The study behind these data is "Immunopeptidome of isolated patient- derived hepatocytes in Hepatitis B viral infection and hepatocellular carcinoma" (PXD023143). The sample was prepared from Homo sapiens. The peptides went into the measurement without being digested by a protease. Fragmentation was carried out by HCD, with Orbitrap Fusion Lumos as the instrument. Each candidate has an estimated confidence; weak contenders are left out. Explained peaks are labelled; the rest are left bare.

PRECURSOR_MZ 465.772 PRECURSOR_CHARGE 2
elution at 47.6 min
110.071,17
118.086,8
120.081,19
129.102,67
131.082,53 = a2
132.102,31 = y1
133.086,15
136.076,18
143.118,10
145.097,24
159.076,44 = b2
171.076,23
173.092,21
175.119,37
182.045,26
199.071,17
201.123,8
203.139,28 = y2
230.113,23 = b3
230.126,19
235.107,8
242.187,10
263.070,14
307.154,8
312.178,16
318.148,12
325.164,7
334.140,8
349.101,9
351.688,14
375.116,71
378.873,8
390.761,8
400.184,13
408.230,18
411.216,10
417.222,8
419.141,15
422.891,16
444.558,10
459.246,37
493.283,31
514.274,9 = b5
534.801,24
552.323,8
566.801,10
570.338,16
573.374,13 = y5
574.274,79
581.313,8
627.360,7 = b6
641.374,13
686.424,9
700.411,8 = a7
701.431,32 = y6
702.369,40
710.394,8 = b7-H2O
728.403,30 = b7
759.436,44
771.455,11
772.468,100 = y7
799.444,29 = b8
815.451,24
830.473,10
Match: SAAQRLTAL
Reliability: very high, 99%
PTMs: none
Formula: C39H71N13O13
Calculated monoisotopic mass: 929.5294 Da
Backbone bonds with an ion: 7 of 8
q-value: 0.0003
Protein's organism: Homo sapiens